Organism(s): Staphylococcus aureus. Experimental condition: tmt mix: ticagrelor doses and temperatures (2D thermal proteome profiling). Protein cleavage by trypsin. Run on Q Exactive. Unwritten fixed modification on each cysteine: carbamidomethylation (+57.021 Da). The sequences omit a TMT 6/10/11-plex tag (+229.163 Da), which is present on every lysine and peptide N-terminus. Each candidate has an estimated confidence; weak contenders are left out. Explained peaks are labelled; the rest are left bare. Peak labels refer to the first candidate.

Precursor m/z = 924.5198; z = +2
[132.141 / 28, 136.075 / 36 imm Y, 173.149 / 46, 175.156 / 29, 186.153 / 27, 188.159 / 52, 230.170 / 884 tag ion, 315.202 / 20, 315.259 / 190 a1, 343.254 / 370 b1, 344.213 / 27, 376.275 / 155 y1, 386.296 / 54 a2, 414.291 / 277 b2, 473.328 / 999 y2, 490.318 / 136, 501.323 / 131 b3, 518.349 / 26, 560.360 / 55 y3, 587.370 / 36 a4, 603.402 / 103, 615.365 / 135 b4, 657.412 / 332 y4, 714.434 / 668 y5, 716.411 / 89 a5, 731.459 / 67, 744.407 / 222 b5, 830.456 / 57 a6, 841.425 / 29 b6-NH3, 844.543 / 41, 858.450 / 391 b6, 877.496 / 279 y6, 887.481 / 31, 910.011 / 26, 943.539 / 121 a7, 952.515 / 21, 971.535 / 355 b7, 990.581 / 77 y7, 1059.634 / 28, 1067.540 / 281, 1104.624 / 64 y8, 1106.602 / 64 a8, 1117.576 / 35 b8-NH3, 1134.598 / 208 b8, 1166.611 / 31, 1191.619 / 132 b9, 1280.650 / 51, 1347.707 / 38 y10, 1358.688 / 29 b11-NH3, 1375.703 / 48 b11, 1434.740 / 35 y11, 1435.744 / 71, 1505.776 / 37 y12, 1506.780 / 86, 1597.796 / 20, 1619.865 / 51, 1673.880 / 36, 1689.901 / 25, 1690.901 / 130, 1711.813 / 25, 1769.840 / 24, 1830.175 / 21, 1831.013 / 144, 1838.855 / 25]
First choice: LASNENLYGPSPK (prob. 99%)
Formula: C77[13C]8H136N18[15N]2O25
Mass error: +3.0 ppm
Bond coverage: 12 of 12
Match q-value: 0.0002
Protein's organism: Staphylococcus aureus
Measured neutral mass: 1847.025 Da
Order taken from the database: none